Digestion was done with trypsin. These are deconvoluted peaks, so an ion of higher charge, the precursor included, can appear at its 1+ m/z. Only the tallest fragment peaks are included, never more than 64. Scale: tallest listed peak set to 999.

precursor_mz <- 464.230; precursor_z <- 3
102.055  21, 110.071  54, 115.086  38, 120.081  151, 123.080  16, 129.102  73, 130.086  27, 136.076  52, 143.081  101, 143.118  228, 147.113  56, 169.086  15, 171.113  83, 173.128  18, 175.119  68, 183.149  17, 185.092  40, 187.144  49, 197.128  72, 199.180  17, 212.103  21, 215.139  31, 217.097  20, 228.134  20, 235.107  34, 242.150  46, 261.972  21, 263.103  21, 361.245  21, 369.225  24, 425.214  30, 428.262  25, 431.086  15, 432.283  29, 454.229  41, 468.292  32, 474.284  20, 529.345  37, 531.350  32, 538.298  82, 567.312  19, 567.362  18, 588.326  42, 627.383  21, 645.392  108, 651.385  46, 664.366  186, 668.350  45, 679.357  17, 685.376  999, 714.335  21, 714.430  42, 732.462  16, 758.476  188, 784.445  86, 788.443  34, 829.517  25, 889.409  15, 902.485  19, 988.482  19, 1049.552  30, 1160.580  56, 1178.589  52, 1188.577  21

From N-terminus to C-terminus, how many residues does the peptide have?
Number of residues: 11.

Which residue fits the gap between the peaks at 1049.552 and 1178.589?
The observed gap, 129.037, agrees with the residue mass of glutamate (E), 129.043.

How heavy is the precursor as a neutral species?
1389.668 Da, i.e. (m/z − 1.00728) × 3.

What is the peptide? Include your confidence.
- DPEFNHLLYSR, 99%

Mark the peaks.
175.119 (y1+); 425.214 (y3+); 538.298 (y4+); 651.385 (y5+); 788.443 (y6+); 902.485 (y7+); 1049.552 (y8+); 1178.589 (y9+); 1160.580 (y9-H2O+); 185.092 (a2+); 102.055 (immonium E); 110.071 (immonium H); 120.081 (immonium F); 136.076 (immonium Y)

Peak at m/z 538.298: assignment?
m/z 538.298 represents y4+, namely the last 4 residues (LYSR), charge 1+.

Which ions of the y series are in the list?
y1, y3, y4, y5, y6, y7, y8 and y9.